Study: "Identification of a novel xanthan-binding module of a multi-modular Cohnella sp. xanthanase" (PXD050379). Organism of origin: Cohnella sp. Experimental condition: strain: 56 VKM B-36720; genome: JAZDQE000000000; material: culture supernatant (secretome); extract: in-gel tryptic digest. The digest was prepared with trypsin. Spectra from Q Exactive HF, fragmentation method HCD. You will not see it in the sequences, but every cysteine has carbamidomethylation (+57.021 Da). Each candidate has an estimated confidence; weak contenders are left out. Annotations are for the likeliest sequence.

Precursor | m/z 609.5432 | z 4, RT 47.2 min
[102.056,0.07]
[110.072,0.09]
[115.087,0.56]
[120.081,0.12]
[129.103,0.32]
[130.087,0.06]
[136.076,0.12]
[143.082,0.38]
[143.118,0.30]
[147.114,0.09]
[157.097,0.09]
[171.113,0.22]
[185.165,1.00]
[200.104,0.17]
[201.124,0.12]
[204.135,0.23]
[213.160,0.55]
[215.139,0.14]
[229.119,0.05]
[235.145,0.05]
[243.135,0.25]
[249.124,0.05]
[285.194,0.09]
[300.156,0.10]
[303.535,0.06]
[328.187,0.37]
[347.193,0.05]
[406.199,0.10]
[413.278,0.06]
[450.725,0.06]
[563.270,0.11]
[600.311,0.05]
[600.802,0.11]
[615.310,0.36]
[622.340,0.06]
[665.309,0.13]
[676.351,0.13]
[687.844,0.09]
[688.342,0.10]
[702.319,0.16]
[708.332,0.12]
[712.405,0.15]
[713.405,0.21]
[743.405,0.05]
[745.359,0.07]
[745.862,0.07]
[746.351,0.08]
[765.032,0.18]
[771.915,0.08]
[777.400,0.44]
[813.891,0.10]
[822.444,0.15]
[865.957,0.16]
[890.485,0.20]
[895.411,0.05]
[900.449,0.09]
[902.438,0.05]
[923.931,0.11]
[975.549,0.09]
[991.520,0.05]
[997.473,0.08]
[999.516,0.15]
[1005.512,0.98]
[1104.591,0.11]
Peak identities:
a2	115.087
b2	143.082
y6	615.310
y1-H2O	129.103
y2	204.135
y8	890.485
y20+++	765.032
b3	200.104
y17+++	665.309
immonium Y	136.076
immonium F	120.081
y18+++	708.332
y16++	923.931
internal-GLE	300.156
y14++	813.891
y12++ M+1	688.342
y1	147.114
y12++	687.844
immonium H	110.072
y17++	997.473
y13++ M+1	745.862
immonium E	102.056
y13++	745.359
y1-NH3	130.087
y7	743.405
y15++	895.411
Peptide: AAGLEFGYHN[Deamidated]HAFEFKPAQDGK
Confidence: strong, 90%
Modified residues: deamidation on N10
Chemical formula: C112H155N29O33
Calculated monoisotopic mass: 2434.1342 Da
Error: +3.9 ppm
Intensity explained: 36%
Backbone bonds with an ion: 14 of 21
Protein match: Sugar phosphate isomerase/epimerase (KB449_27810, A0ABT6TRC8)
Residues: 126-147
Neutral mass: 2434.144 Da